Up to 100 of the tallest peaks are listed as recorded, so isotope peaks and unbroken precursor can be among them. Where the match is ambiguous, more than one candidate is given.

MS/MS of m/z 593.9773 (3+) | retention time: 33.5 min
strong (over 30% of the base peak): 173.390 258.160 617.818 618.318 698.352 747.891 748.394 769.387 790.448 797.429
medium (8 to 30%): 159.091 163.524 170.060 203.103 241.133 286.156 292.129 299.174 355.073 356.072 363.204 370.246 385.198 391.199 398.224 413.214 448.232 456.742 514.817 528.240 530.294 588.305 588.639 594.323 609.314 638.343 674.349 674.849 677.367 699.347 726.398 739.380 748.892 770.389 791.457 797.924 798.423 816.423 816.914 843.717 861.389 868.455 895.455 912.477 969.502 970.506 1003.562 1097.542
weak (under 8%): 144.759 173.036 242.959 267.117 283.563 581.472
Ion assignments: 159.091 (immonium W), 258.160 (a2), 286.156 (b2), 385.198 (y7(2+)), 413.214 (y3), 448.232 (b7-17(2+)), 456.742 (b7(2+)), 528.240 (y4), 588.305 (precursor-17(3+)), 588.639 (precursor-17(3+)+i), 617.818 (y11(2+)), 618.318 (y11(2+)+i), 674.349 (y12(2+)), 674.849 (y12(2+)+i), 698.352 (y6), 739.380 (y13-17(2+)), 747.891 (y13(2+)), 748.394 (y13(2+)+i), 748.892 (y13(2+)+2i), 769.387 (y7), 770.389 (y7+i), 797.429 (y14(2+)), 797.924 (y14(2+)+i), 798.423 (y14(2+)+2i), 868.455 (y8), 895.455 (b7-17), 912.477 (b7), 969.502 (y9), 970.506 (y9+i)
Peptide call: WVFLHQTVAGIDHEK, 99%
Elemental formula: C83H122N22O22 | Explained intensity: 63% | Cleavages seen: 10 of 14 | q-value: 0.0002 | Source protein: Long-chain-fatty-acid--CoA ligase (lcfB2, A0A0D8FU49) | Precursor neutral mass: 1778.910 Da | Order not fixed by the main ion series: H5-Q6, G10-I11, H13-K15

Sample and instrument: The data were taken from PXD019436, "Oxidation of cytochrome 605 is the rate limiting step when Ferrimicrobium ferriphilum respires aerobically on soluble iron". Sample source (organism): Ferrimicrobium acidiphilum DSM 19497. Recorded for this sample: run type: fraction series; strain: DSM 19497; material: cells; fraction: basic reverse phase fraction 03. Digestion enzyme: trypsin. Fragmentation: HCD; instrument: Orbitrap Fusion.